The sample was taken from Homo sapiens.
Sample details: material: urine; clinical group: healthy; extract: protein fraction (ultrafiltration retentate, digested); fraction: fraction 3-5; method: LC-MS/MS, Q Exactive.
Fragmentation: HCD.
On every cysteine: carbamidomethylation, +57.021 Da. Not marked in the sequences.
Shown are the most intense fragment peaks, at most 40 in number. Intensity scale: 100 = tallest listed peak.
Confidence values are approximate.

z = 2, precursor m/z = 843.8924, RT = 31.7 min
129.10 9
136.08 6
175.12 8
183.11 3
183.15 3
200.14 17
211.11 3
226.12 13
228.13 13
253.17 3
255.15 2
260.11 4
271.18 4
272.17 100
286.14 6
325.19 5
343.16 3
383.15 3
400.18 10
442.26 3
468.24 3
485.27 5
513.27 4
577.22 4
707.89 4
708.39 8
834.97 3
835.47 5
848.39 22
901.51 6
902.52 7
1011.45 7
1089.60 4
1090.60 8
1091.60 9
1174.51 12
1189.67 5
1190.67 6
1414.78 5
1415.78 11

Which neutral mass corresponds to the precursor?
The calculation (m/z − 1.00728) × 2 returns 1685.770 Da.

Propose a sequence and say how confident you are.
NLN[+0.9840]GIYYPGGSYDPR
ID confidence: firm, 99%

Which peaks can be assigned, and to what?
- 175.12: y1
- 272.17: y2
- 848.39: y8
- 1011.45: y9
- 1174.51: y10
- 228.13: b2
- 343.16: b3
- 400.18: b4
- 513.27: b5
- 255.15: y2-NH3
- 211.11: b2-NH3
- 383.15: b4-NH3
- 200.14: a2
- 485.27: a5
- 286.14: internal-LN[+0.9840]G
- 577.22: internal-PGGSYD
- 136.08: imm(Y)

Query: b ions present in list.
b2, b3, b4 and b5.

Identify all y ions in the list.
y1, y2, y8, y9 and y10.

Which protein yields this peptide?
Fibrinogen alpha chain (FGA, P02671), residues 816 to 830.